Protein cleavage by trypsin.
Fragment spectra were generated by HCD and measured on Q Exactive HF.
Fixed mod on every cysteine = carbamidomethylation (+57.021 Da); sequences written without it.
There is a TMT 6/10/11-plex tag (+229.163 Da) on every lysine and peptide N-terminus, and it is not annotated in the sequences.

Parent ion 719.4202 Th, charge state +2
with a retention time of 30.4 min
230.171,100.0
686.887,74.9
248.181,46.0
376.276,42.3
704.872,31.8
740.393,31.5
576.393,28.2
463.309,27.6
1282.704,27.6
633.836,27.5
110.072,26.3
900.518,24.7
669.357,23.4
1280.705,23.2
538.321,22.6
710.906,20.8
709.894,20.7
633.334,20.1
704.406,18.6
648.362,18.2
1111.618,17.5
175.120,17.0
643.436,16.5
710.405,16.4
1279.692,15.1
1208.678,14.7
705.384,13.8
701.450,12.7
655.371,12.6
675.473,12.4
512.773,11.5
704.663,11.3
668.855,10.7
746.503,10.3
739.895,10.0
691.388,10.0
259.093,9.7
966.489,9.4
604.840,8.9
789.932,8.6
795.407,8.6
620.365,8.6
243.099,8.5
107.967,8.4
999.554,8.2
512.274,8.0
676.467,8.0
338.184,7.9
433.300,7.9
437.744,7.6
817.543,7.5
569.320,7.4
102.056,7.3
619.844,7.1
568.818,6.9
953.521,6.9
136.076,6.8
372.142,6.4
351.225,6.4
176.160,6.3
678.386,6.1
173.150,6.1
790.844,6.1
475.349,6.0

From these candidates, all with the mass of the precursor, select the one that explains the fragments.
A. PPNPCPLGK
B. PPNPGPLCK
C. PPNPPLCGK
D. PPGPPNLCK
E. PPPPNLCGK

Answer: A
Ion matches (b and y): 7 for A, 4 for B, 5 for C, 2 for D and 3 for E.

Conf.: 0.99
Assignments: [(230.171, "intact tag"), (376.276, "y1"), (433.300, "y2"), (538.321, "b3"), (643.436, "y4"), (710.906, "precursor-17(2+)"), (795.407, "b5"), (900.518, "y6"), (1111.618, "y8")]